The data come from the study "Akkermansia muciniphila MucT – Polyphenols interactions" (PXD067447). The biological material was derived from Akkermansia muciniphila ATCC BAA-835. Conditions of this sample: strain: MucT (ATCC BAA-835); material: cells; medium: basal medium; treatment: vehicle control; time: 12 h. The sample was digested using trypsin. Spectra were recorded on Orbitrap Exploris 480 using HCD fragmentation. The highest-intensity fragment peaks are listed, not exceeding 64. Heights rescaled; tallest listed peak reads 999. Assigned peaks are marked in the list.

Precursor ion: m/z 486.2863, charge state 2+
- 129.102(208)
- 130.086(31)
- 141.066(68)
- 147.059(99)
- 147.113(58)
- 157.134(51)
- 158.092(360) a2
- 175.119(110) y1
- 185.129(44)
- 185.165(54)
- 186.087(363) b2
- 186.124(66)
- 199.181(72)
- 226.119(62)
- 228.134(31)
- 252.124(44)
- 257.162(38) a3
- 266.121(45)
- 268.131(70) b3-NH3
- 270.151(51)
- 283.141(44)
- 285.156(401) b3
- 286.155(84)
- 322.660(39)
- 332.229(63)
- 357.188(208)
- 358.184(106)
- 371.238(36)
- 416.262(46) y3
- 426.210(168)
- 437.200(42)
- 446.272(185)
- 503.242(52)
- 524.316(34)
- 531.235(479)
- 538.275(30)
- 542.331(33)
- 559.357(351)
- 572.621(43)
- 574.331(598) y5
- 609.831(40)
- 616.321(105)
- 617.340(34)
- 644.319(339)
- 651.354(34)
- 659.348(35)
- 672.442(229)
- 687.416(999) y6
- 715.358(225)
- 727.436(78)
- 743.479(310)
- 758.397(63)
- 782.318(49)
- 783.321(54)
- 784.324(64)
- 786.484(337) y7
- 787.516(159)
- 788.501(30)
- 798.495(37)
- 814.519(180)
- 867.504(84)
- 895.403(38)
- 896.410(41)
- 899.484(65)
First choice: NAVISALQR [99%]
Modifications: none | Monoisotopic mass: 970.5560 Da | Intensity explained: 39% | Backbone bonds with an ion: 5 of 8 | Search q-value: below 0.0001 | Protein: 3-phosphoshikimate 1-carboxyvinyltransferase (aroA, B2UN97) | Position in protein: 270-278 | Observed mass: 970.558 Da | Order not shown by the fragments: N1-A2, S5-A6, L7-Q8